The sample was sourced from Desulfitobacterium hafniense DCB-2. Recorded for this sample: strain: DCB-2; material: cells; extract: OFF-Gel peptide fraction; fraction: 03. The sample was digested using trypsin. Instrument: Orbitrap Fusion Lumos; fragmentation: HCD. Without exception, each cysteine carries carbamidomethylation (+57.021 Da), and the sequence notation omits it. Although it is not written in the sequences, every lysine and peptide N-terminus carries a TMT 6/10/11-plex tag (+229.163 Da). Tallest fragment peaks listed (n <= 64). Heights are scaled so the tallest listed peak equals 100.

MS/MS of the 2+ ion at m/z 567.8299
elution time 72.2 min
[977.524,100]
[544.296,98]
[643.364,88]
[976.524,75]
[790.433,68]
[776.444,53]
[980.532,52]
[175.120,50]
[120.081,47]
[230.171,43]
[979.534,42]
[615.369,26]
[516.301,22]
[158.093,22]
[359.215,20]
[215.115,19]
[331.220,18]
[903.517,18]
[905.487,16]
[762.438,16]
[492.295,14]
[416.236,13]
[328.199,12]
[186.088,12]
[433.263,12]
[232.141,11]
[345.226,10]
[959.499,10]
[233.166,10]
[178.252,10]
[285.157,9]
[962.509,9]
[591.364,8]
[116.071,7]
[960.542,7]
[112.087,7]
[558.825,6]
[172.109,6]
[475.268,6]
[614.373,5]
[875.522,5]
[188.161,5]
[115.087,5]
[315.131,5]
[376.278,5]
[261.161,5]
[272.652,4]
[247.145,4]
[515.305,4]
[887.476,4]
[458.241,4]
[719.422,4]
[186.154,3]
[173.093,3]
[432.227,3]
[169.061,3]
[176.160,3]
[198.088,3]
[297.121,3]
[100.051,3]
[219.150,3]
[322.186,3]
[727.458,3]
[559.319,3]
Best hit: EGQVFLGR, probability 0.99
PTMs: only the fixed ones
Elemental formula: C48[13C]4H84N13[15N]O14
Error: +5.0 ppm
Matched intensity: 65%
Bond coverage: 7 of 7
From protein: ATP-dependent zinc metalloprotease FtsH (ftsH, B8FZD0)
Protein positions: 525-532
Organism: Desulfitobacterium hafniense
Fragment annotation:
[977.524,100] (?)
[544.296,98] (b(3))
[643.364,88] (b(4))
[976.524,75] (?)
[790.433,68] (b(5))
[776.444,53] (y(7))
[980.532,52] (?)
[175.120,50] (y(1))
[120.081,47] (F immonium)
[230.171,43] (intact tag)
[979.534,42] (?)
[615.369,26] (a(4))
[516.301,22] (a(3))
[158.093,22] (y(1)-NH3)
[359.215,20] (b(1))
[215.115,19] (y(2)-NH3)
[331.220,18] (a(1))
[903.517,18] (b(6))
[905.487,16] (?)
[762.438,16] (a(5))
[492.295,14] (y(4))
[416.236,13] (b(2))
[328.199,12] (y(3)-NH3)
[186.088,12] (int GQ)
[433.263,12] (?)
[232.141,11] (y(2))
[345.226,10] (y(3))
[959.499,10] (?)
[233.166,10] (int FL-CO)
[178.252,10] (?)
[285.157,9] (int GQV)
[962.509,9] (?)
[591.364,8] (y(5))
[116.071,7] (?)
[960.542,7] (b(7))
[112.087,7] (R-NH3 immonium)
[558.825,6] (precursor-H2O++)
[172.109,6] (?)
[475.268,6] (y(4)-NH3)
[614.373,5] (?)
[875.522,5] (a(6))
[188.161,5] (?)
[115.087,5] (?)
[315.131,5] (?)
[376.278,5] (?)
[261.161,5] (int FL)
[272.652,4] (?)
[247.145,4] (int VF)
[515.305,4] (?)
[887.476,4] (?)
[458.241,4] (?)
[719.422,4] (y(6))
[186.154,3] (?)
[173.093,3] (?)
[432.227,3] (int GQVF)
[169.061,3] (?)
[176.160,3] (?)
[198.088,3] (?)
[297.121,3] (?)
[100.051,3] (?)
[219.150,3] (int VF-CO)
[322.186,3] (?)
[727.458,3] (?)
[559.319,3] (precursor-NH3++)